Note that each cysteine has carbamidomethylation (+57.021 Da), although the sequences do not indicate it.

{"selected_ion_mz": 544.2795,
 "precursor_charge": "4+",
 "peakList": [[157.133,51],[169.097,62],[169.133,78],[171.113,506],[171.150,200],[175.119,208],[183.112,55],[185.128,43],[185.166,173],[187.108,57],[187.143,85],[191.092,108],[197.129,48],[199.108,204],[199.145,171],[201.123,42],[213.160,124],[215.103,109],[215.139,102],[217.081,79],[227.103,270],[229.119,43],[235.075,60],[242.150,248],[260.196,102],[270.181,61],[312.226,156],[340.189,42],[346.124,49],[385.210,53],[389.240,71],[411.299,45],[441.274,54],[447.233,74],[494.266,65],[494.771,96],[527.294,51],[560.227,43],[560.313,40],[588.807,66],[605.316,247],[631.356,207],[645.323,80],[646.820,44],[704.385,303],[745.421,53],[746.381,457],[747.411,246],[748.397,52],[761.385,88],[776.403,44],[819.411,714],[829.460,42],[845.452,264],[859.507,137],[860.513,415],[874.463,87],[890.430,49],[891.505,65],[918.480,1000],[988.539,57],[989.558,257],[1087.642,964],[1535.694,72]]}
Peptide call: VVIVEVDEDTSAYDKNHIK - 90%
Elemental formula: C95H152N24O34
Theoretical neutral mass: 2173.0903 Da
Precursor mass error: -0.6 ppm
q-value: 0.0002
Protein: Sulfurtransferase (SRIMR7_16605, A0ABY3Z0J4)
Location: 22-40
Stretches of unproven order: E5-D9, T10-S11, A12-D14, K15-H17, I18-K19
Peak identities:
  260.196 y2
  988.539 y8
  494.771 y8++
  588.807 y10++
  199.145 b2
  312.226 b3
  411.299 b4
  1535.694 b14
  494.266 y4-NH3
  171.150 a2

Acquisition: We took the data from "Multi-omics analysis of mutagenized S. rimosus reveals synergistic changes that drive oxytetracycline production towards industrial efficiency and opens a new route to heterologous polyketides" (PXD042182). Species sampled: Streptomyces rimosus subsp. rimosus. Glass-bead lysis in ammonium bicarbonate, trifluoroethanol, DTT/iodoacetamide, trypsin digestion, SepPak cleanup; nanoLC C18 67 min gradient on Q Exactive Plus, data-dependent top 10 HCD; MaxQuant label-free quantification. Recorded for this sample: material: cells. The protein sample was treated with trypsin for digestion. Multiply charged fragments may be listed at their singly charged m/z, since the data were charge-deconvoluted.